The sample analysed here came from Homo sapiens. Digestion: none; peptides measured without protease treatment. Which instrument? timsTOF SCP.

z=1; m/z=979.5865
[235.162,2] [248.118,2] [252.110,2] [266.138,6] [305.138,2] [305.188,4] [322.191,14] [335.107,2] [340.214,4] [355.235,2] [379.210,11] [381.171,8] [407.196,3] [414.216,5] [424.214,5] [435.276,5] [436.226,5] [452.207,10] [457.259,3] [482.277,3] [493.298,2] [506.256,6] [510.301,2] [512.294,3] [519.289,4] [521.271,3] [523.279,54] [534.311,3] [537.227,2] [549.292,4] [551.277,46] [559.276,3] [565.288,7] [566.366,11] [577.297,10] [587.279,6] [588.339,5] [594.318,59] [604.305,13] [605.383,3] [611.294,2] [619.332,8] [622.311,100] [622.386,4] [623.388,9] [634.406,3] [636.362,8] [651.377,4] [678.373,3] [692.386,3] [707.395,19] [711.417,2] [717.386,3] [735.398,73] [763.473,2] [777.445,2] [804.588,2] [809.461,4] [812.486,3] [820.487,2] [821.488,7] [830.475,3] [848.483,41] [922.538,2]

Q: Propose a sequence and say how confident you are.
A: GLWGHALLL
P(correct): 99%

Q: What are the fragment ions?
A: 322.19: internal HAL; 379.21: internal GHAL; 381.17: internal WGH; 414.22: b4; 435.28: internal HALL; 452.21: internal WGHA; 523.28: a5; 551.28: b5; 566.37: y5; 594.32: a6; 604.31: b6-H2O; 622.31: b6; 623.39: y6; 707.40: a7; 717.39: b7-H2O; 735.40: b7; 809.46: y7; 820.49: a8; 830.48: b8-H2O; 848.48: b8; 922.54: y8

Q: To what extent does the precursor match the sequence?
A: Referenced to the computed m/z of 979.5724, the error is +14.4 ppm.